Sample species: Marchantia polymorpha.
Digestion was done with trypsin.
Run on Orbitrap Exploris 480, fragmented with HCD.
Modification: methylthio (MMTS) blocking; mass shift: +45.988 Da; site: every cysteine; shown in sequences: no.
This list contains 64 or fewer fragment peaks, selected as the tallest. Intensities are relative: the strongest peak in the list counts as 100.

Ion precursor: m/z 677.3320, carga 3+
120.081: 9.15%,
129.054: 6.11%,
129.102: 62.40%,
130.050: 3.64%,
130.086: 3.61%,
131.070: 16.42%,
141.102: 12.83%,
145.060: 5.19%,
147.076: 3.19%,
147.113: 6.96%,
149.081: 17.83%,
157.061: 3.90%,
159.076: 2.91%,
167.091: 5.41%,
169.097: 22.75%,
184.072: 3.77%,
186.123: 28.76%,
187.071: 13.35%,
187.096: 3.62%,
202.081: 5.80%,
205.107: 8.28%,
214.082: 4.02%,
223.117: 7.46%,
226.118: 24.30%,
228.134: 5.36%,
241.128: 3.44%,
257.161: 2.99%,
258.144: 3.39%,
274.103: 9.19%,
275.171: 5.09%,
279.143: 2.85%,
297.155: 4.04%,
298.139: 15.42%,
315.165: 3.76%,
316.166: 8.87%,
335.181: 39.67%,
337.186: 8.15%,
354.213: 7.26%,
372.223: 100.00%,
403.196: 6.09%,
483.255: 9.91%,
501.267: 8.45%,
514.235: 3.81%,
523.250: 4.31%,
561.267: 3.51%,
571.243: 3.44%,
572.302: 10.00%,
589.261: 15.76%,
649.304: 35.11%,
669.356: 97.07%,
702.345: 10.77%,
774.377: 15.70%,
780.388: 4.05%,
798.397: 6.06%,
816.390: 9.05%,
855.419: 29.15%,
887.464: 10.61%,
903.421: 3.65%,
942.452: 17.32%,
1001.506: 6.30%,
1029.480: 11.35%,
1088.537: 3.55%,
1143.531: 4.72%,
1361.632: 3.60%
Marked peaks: y(1) (147.113) | y(2) (275.171) | y(3) (372.223) | y(4) (501.267) | y(5) (572.302) | y(6) (669.356) | y(6)++ (335.181) | y(7) (798.397) | y(8) (855.419) | y(9) (942.452) | y(10) (1029.480) | y(11) (1143.531) | b(2) (186.123) | b(4) (354.213) | b(8) (774.377) | b(9) (887.464) | b(10) (1001.506) | b(11) (1088.537) | b(14) (1361.632) | y(1)-H2O (129.102) | y(1)-NH3 (130.086) | y(2)-H2O (257.161) | y(2)-NH3 (258.144) | y(4)-H2O (483.255) | y(7)-H2O (780.388) | b(2)-NH3 (169.097) | b(4)-NH3 (337.186) | internal-SG (145.060) | internal-GE-CO (159.076) | internal-NS-H2O (184.072) | internal-GE (187.071) | internal-NS (202.081) | internal-PQ (226.118) | internal-LN (228.134) | internal-SGE (274.103) | internal-LNS-H2O (297.155) | internal-EPA (298.139) | internal-LNS (315.165) | internal-PAF (316.166) | internal-PAFS (403.196) | internal-PAEPQ (523.250) | internal-PAFSGE (589.261) | Imm-F (120.081)
Suggested sequence: GKPAFSGELNSSGEPAEPQK
Certainty: 0.99
Close rivals: none
Modified residues: none
Intensity explained: 80%
Bonds covered: 14 of 19
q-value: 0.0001
Species: Marchantia polymorpha
Measured neutral mass: 2028.974 Da
Order taken from the database: G1-K2, P3-A4, F5-E8